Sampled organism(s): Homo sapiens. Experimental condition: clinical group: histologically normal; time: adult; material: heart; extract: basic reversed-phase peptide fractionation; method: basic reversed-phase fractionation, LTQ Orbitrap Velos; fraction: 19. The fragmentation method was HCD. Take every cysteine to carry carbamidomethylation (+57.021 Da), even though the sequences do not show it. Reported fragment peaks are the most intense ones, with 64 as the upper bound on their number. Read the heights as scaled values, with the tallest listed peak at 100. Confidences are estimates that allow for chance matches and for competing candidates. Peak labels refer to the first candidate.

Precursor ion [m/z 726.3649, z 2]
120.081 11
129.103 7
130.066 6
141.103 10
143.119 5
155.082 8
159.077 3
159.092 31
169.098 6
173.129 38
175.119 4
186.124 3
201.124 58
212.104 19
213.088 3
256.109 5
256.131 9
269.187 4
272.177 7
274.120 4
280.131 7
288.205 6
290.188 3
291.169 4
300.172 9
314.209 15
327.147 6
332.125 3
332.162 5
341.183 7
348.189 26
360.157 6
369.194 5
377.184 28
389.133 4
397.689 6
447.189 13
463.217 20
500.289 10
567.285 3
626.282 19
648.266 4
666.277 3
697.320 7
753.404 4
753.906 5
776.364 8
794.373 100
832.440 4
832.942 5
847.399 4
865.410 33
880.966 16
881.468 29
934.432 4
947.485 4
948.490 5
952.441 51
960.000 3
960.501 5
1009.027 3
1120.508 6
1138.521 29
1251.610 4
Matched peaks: {"129.103": "y1-H2O", "141.103": "internal-AP-CO", "159.077": "internal-SA", "159.092": "Imm-W", "169.098": "internal-AP", "173.129": "a2", "201.124": "b2", "256.109": "internal-WS-H2O", "256.131": "internal-SAP", "272.177": "internal-IW-CO", "274.120": "internal-WS", "291.169": "y3", "300.172": "internal-IW", "314.209": "b3", "332.162": "internal-PAY", "348.189": "y4", "397.689": "y8^2", "447.189": "internal-PAYD", "463.217": "y5", "500.289": "b4", "626.282": "y6", "697.320": "y7", "776.364": "y8-H2O", "794.373": "y8", "847.399": "y9-H2O", "865.410": "y9", "934.432": "y10-H2O", "952.441": "y10", "1120.508": "y11-H2O", "1138.521": "y11", "1251.610": "y12"}
Best match: SLIWSAPAYDGGSK
Conf.: 99%
Mods: none
Formula: C66H98N16O21
Calculated monoisotopic mass: 1450.7092 Da
Precursor mass error: +4.1 ppm
Matched intensity: 70%
Backbone bonds with an ion: 10 of 13
Protein's organism: Homo sapiens
Neutral mass: 1450.715 Da
Order taken from the database: S1-L2, G12-K14